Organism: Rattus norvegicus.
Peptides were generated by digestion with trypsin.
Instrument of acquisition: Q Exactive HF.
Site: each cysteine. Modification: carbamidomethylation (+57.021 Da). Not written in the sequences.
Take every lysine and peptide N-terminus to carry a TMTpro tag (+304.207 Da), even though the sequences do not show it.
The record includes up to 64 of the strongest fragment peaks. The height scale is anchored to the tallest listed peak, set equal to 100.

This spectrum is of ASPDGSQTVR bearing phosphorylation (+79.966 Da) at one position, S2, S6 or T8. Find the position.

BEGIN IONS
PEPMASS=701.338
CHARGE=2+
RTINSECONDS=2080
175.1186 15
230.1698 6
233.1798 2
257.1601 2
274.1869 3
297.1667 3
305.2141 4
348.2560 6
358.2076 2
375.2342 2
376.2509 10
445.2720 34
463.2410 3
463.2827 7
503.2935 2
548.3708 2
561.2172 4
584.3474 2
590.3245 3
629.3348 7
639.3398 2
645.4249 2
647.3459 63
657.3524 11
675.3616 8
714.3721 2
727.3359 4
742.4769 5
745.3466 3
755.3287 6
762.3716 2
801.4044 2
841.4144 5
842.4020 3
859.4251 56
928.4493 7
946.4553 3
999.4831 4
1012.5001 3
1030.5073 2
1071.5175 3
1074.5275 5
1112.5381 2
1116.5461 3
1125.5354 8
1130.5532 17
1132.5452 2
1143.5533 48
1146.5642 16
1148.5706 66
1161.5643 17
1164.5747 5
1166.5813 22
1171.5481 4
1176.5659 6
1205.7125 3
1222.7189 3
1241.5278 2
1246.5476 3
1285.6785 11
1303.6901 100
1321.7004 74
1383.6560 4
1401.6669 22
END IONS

With the modification on S2 there is a fit to y6 at 647.3459, b4 at 755.3287 and y8 at 859.4251; with it on S6 there is not. The site that agrees with y6 at 647.3459, b4 at 755.3287 and y8 at 859.4251 is S2 and not T8. S2 bears the modification, and the peptide is AS[Phospho]PDGSQTVR.

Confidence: 99%
Ion assignments:
y1	175.1186
y2-NH3	257.1601
y2	274.1869
cleaved tag	305.2141
a1	348.2560
y3-NH3	358.2076
y3	375.2342
b1	376.2509
b2-H3PO4	445.2720
y4	503.2935
y5	590.3245
y6-H2O	629.3348
y6	647.3459
b4-H3PO4	657.3524
b5-H3PO4	714.3721
a4	727.3359
y7-NH3	745.3466
b4	755.3287
y7	762.3716
b6-H3PO4	801.4044
y8-H2O	841.4144
y8-NH3	842.4020
y8	859.4251
y9-H3PO4	928.4493
b8-H3PO4	1030.5073
precursor	1401.6669